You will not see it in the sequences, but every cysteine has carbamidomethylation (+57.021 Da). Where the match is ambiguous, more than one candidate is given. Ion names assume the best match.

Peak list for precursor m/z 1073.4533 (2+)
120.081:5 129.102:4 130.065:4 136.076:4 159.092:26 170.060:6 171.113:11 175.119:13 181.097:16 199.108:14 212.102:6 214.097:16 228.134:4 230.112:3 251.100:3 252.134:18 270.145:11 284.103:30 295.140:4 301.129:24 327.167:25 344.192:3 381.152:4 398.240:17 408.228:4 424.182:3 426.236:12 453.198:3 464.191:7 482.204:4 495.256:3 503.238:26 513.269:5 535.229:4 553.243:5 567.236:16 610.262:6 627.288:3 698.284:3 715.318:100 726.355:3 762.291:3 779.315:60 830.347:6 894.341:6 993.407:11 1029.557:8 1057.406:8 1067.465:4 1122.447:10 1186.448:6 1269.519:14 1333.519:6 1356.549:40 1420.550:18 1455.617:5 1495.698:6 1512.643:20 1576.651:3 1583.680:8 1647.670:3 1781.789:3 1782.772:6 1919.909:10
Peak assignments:
y1 +R	175.119
y3 +M(+15.99)M	453.198
y4 +N	567.236
y6 +PD	779.315
y7 +D	894.341
y8 +Y	1057.406
y9 +E	1186.448
y10 +F	1333.519
y11 +S	1420.550
y13 +GV	1576.651
y14 +A	1647.670
b2 +WN	301.129
b6	627.288
b7 +V	726.355
y4-64	503.238
y6-64	715.318
y6-17	762.291
y7-64	830.347
y8-64	993.407
y9-64	1122.447
y10-64	1269.519
y11-64	1356.549
y12-64	1455.617
y13-64	1512.643
y14-64	1583.680
y16-64	1781.789
b2-17	284.103
b3-17	381.152
b4-17	482.204
b5-17	553.243
b6-17	610.262
internal TAG-18	212.102
internal AGV	228.134
internal TAG	230.112
internal PTA-18	252.134
internal PTA	270.145
internal PTAG	327.167
internal PTAGV	426.236
internal PTAGVS	513.269
imm. F	120.081
imm. Y	136.076
imm. W	159.092
y16-64 isotope	1782.772
Assignment: WNPTAGVSFEYDPDNM(+15.99)MR (confidence 50%) or WNPTAGVSFEYDPDNMM(+15.99)R (confidence 50%)
The site of the modification is ambiguous.

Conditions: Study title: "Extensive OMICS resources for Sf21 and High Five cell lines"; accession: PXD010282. The study covers Spodoptera frugiperda and Trichoplusia ni. Sample details: strain: Sf21; material: cells; extract: tryptic peptides, high pH reversed-phase prefractionated; method: MaxQuant Andromeda peak list, HCD FTMS. Digestion protease: trypsin. The software merged each recognised isotope cluster into one peak at charge 1.